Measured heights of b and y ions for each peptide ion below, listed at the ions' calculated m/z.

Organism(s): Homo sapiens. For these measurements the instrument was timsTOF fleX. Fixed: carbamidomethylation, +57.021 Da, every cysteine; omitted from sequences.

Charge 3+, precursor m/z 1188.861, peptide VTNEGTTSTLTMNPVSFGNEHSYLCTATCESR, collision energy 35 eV
703.33 305 b7+
790.36 694 b8+
984.39 599 y8+
1105.54 221 b11+
1109.51 999 b21++
1153.02 946 b22++
1165.00 589 y20++
1230.52 452 y21++
1281.05 747 y22++
1482.15 641 y26++

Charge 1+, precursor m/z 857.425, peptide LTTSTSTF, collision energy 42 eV
215.14 732 b2+
267.13 445 y2+
354.17 732 y3+
403.22 643 b4+
455.21 860 y4+
504.27 811 b5+
542.25 673 y5+
591.30 673 b6+
643.29 979 y6+
692.35 999 b7+
744.34 366 y7+

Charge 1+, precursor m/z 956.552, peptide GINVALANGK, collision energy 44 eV
384.22 893 b4+
389.21 681 y4+
455.26 802 b5+
502.30 939 y5+
568.35 863 b6+
573.34 560 y6+
639.38 530 b7+
786.45 590 y8+
810.45 999 b9+

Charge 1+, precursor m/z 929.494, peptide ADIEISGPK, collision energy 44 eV
301.19 520 y3+
388.22 890 y4+
501.30 917 y5+
542.28 794 b5+
629.31 999 b6+
630.35 753 y6+
743.43 123 y7+

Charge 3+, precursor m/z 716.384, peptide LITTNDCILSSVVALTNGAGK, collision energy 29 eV
465.27 723 y10++
543.31 957 b5+
547.28 414 y6+
552.31 723 y12++
660.37 425 y7+
731.40 999 y8+
830.47 638 y9+
931.46 340 b8+
1044.54 957 b9+

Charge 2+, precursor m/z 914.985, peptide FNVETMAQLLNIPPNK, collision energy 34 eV
361.19 999 b3+
455.26 567 y4+
490.23 236 b4+
793.35 290 b7+
795.47 526 y7+
908.56 446 y8+
1036.61 128 y9+
1261.62 283 b11+

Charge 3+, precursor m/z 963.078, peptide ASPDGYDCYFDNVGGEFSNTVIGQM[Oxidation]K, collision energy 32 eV
479.23 759 y4+
570.79 999 y10++
591.24 480 b6+
592.31 547 y5+
691.38 615 y6+
706.27 471 b7+
741.87 951 y14++
792.43 577 y7+
866.30 288 b8+
993.50 480 y9+
1029.36 202 b9+
1140.57 211 y10+
1326.64 86 y12+

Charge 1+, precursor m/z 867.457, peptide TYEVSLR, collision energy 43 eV
394.16 999 b3+
474.30 333 y4+
603.35 562 y5+
693.35 505 b6+
766.41 609 y6+

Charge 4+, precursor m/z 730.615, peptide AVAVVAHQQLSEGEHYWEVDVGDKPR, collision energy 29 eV
242.15 190 b3+
272.17 349 y2+
286.66 389 y5++
336.20 464 y6++
341.22 588 b4+
393.71 999 y7++
400.27 354 y3+
440.29 279 b5+
507.76 447 y9++
509.30 349 b10++
511.32 119 b6+
515.29 239 y4+
552.81 323 b11++
572.32 349 y5+
600.80 362 y10++
648.38 371 b7+
671.38 203 y6+
682.34 97 y11++
750.87 243 y12++
776.44 287 b8+
786.41 305 y7+
815.39 300 y13++
843.90 385 y14++
860.43 349 b16++
885.48 256 y8+
908.42 376 y15++
951.93 190 y16++
953.47 385 b17++
1008.48 208 y17++
1014.52 212 y9+
1017.58 225 b10+
1017.99 530 b18++
1067.52 274 b19++
1072.51 97 y18++
1104.62 195 b11+
1125.03 402 b20++
1136.54 234 y19++
1200.60 265 y10+
1260.59 416 b23++